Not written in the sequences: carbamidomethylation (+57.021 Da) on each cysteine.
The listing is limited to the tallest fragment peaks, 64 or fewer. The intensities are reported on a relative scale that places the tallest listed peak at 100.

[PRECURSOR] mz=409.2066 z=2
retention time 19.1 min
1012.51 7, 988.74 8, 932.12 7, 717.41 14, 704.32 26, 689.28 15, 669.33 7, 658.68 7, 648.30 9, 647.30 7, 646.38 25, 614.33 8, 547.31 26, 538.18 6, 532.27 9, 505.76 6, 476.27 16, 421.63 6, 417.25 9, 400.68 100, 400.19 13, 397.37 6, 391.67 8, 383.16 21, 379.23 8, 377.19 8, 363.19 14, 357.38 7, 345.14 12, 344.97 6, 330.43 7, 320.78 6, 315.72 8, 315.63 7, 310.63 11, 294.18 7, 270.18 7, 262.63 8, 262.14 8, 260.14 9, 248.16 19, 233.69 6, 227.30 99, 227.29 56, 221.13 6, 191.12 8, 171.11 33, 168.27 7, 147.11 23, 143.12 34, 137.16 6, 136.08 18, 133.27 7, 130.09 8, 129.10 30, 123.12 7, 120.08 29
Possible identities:
- LGDVNGDK | near certain, 99%
Modified residues: none
Chemical formula: C33H56N10O14
Calculated monoisotopic mass: 816.3977 Da
Intensity explained: 20%
Cleavages seen: 5 of 7
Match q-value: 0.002
Precursor neutral mass: 816.399 Da
Specificity: one end was not made by the enzyme
Residues whose order the peaks leave open: V4-G6
Fragment matches:
y1+	147.11
y2+	262.14
y5+	532.27
y6+	647.30
y7+	704.32
b2+	171.11
y1-H2O+	129.10
y1-NH3+	130.09
a2+	143.12

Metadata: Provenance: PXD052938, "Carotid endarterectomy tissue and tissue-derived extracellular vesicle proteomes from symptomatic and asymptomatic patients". Source organism: Homo sapiens. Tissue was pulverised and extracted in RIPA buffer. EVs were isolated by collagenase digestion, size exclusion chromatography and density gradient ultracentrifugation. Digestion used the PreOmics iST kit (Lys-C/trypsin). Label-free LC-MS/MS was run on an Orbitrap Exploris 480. The protease used was trypsin. The peptide ions were fragmented by HCD; the mass spectrometer was Orbitrap Exploris 480.